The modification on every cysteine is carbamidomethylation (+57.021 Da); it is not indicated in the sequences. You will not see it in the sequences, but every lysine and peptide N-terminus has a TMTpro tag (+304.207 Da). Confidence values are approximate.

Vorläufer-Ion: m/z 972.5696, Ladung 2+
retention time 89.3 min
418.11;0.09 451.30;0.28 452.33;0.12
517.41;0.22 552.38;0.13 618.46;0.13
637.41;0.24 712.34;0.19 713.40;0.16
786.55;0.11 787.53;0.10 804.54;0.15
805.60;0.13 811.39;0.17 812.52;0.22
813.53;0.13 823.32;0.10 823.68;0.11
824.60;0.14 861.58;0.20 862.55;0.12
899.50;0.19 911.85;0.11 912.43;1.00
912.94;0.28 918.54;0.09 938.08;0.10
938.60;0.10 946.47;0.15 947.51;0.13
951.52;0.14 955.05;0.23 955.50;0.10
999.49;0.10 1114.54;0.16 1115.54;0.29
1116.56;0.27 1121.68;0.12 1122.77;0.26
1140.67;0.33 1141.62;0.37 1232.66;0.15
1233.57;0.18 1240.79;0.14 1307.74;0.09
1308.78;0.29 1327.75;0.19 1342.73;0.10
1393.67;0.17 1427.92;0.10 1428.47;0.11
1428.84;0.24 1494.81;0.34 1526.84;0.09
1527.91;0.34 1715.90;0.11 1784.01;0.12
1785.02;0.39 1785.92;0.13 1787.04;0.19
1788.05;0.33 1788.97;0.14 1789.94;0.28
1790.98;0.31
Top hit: LVTSVGLFGEGEK
Reliability: 0.99
Mods: only the fixed ones
Monoisotopic mass: 1943.1225 Da
Species: Streptomyces formicae
Measured neutral mass: 1943.125 Da
Order taken from the database: S4-V5, L7-F8, G9-E10, G11-E12
Matched peaks:
y8 1140.67
y10-18 1308.78
y1 451.30
y3 637.41
b2 517.41
b6 861.58
b5 804.54
b3 618.46
b6 13C 862.55
y1 13C 452.33
b8 1121.68
b5-18 786.55
y11 1427.92
b10 1307.74
y12 1526.84

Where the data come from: Sampled organism(s): Streptomyces formicae. Proteins were proteolysed with trypsin. Measured on Orbitrap Eclipse (CID). Expect fragment mass errors of up to 0.5 m/z.